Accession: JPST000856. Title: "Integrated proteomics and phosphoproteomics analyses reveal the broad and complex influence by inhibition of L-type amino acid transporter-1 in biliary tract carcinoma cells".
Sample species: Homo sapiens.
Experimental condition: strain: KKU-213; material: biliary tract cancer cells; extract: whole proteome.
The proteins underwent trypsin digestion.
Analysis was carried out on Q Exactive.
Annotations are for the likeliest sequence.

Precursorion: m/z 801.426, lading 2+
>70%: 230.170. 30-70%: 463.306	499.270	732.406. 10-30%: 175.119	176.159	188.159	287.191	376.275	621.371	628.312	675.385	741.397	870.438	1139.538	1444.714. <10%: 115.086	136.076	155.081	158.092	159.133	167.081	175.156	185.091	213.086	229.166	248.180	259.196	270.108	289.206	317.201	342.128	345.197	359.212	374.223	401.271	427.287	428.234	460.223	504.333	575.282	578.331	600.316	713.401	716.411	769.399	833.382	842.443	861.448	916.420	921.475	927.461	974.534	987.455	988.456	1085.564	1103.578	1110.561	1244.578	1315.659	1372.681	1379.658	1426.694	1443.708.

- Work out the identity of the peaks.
  230.170,tag ion
499.270,b3
463.306,y2
732.406,y5
628.312,b4
376.275,y1
870.438,b6
1139.538,b9
287.191,b1
741.397,b5
675.385,y4
861.448,y6
600.316,a4
713.401,a5
1103.578,y8
927.461,b7
974.534,y7
213.086,PD internal
842.443,a6
342.128,PDE internal
259.196,a1
185.091,PD-CO internal
1085.564,y8-H2O
155.081,GP internal
1315.659,y10
270.108,GPD internal
578.331,y3

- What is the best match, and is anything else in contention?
  [+229.1629]-GPDELEGPDSK[+229.1629]
Estimated probability: 99%

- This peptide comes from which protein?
  Protein PRRC2A (PRRC2A, P48634), residues 214 to 224.

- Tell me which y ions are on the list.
  y1, y2, y3, y4, y5, y6, y7, y8 and y10.

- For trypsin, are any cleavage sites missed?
  Missed cleavages: none.